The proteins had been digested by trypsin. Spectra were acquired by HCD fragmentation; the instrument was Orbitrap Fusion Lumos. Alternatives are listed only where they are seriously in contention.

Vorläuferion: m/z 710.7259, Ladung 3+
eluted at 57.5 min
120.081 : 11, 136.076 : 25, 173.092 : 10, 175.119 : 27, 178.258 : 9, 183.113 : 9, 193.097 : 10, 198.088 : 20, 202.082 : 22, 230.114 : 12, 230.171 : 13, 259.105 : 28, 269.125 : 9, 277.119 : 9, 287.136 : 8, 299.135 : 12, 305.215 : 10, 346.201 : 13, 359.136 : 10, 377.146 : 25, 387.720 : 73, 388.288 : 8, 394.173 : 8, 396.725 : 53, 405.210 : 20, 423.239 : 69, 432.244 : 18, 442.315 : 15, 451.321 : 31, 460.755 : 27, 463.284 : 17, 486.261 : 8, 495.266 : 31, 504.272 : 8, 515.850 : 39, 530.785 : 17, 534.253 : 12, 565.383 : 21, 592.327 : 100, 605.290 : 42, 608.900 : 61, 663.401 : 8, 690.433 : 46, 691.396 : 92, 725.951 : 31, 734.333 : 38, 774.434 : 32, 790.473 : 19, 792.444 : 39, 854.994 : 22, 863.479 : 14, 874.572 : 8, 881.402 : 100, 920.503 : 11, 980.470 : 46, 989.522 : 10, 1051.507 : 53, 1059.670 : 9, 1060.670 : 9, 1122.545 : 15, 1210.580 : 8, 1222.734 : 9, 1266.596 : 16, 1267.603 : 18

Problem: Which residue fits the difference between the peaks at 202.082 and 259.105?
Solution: The residue matching the gap of 57.023 is glycine (G), residue mass 57.021.

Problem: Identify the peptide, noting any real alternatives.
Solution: SNGYEEAYSVFK(tmtpro)K(tmtpro) (90%)

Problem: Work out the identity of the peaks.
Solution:
120.08  imm(F)
136.08  imm(Y)
202.08  b2+
259.11  b3+
305.22  whole tag
442.32  y2++
451.32  y1+
515.85  y3++
565.38  y4++
608.90  y5++
690.43  y6++
725.95  y7++
790.47  y8++
854.99  y9++

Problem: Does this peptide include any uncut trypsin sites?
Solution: 1, namely after K12.

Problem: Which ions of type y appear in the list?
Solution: y1, y2, y3, y4, y5, y6, y7, y8 and y9.